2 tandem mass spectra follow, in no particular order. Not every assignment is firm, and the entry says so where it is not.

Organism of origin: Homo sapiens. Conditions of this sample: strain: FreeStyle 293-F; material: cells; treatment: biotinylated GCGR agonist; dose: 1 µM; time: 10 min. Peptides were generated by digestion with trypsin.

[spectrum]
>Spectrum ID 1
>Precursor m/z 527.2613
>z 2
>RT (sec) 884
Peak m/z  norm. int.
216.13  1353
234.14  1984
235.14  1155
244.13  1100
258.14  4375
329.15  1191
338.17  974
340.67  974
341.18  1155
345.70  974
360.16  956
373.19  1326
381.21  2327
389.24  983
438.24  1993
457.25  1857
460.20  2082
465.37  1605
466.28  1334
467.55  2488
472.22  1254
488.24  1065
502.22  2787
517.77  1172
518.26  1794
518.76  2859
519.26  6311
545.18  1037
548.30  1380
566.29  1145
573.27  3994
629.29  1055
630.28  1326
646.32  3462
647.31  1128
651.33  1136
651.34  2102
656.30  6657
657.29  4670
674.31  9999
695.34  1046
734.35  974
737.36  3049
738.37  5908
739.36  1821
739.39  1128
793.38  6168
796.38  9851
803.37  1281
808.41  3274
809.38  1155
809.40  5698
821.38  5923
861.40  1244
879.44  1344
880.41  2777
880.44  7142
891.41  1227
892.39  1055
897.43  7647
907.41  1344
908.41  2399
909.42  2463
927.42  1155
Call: (+57.02)-VTTEQYQK
Estimated probability: 0.70
Annotated peaks: 438.24: y(3) | 566.29: y(4) | 695.34: y(5) | 796.38: y(6) | 897.43: y(7) | 258.14: b(2) | 488.24: b(4) | 907.41: b(7) | 879.44: y(7)-H2O | 880.41: y(7)-NH3 | 341.18: b(3)-H2O | 518.26: precursor-H2O++ | 518.76: precursor-NH3++ | 460.20: internal TTEQ

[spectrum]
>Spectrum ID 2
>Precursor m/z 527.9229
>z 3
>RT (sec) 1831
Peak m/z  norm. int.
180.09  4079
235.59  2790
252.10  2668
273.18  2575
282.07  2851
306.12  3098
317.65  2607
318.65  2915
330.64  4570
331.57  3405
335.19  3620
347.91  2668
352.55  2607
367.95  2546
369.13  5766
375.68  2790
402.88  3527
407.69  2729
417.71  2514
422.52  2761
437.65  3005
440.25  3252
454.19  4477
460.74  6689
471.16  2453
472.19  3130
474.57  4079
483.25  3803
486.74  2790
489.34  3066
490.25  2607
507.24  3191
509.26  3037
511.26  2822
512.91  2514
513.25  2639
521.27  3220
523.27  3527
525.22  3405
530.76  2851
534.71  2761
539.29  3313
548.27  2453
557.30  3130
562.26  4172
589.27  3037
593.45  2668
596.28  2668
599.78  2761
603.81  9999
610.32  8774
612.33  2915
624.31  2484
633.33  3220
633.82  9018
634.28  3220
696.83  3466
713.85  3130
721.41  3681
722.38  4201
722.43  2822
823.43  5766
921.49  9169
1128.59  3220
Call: (+57.02)-VC(+57.02)HAHPTLSEAFR
Estimated probability: 0.80
Other possibilities: VC(+57.02)H(+57.02)AHPTLSEAFR (confidence 0.05)
Positional isomers that this scan does not fully resolve.
Species: Homo sapiens
Annotated peaks under the best match: 722.38: y(6) | 823.43: y(7) | 460.74: y(8)++ | 1128.59: y(10) | 633.33: y(11)++ | 454.19: b(3) | 525.22: b(4) | 530.76: b(9)++ | 624.31: y(11)-H2O++